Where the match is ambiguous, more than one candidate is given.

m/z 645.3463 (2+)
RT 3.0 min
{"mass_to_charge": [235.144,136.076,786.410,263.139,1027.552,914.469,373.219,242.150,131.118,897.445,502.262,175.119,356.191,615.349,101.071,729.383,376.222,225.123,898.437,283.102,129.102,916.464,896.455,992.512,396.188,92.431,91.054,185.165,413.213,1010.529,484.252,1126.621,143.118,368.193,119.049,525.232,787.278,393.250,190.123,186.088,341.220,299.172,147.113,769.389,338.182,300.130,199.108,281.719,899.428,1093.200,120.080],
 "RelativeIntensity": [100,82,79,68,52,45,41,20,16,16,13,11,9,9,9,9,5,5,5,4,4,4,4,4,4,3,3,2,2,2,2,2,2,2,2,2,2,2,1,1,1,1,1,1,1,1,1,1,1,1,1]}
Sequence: YVLQGNLEPTR (confidence 0.99)
Chemical formula: C57H92N16O18
Mass error: +0.4 ppm
Matched intensity: 89%
From protein: Uroporphyrinogen decarboxylase (hemE, O25325)
Position in protein: 276-286
Organism: Helicobacter pylori
Precursor neutral mass: 1288.678 Da
Peak labels:
235.144: a2
136.076: immonium Y
786.410: y7
263.139: b2
1027.552: y9
914.469: y8
373.219: y3
242.150: internal LQ
897.445: y8-NH3
502.262: y4
175.119: y1
356.191: y3-NH3
615.349: y5
101.071: immonium Q
729.383: y6
376.222: b3
896.455: y8-H2O
413.213: internal LQGN
1010.529: y9-NH3
484.252: y4-H2O
1126.621: y10
186.088: internal QG
341.220: internal VLQ
299.172: y5-H2O++
769.389: y7-NH3
300.130: internal QGN
199.108: internal PT

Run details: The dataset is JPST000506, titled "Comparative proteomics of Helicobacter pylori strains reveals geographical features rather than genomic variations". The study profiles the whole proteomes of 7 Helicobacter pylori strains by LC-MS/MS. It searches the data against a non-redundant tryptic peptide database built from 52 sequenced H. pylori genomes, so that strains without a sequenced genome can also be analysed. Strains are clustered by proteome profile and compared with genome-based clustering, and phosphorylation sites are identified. Conditions of this sample: organism: Helicobacter pylori. The enzyme used for digestion was trypsin.